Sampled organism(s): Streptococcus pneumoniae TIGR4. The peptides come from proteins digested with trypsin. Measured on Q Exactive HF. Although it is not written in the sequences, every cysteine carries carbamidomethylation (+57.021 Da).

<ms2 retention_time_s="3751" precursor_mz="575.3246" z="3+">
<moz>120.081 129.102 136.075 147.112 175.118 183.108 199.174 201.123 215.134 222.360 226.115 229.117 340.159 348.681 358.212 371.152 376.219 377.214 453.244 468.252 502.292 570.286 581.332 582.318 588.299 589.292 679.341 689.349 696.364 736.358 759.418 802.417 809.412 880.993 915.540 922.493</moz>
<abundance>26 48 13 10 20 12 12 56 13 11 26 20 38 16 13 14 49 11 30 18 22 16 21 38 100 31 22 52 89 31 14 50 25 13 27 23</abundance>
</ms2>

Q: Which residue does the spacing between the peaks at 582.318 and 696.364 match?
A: The residue matching the gap of 114.046 is asparagine (N), residue mass 114.043.

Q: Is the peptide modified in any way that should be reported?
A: None to report.

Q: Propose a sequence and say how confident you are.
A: DLKPQNILLTPDGTAK (prob. 0.99)

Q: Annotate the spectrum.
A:
588.299,y6
696.364,b6
201.123,a2
689.349,y7
802.417,y8
376.219,y4
129.102,y1-18
340.159,internal PQN
582.318,b5
453.244,internal PQNI
226.115,internal PQ
679.341,b6-17
229.117,b2
468.252,internal KPQN
570.286,y6-18
348.681,b6(2+)
371.152,internal TPDG
358.212,y4-18
147.112,y1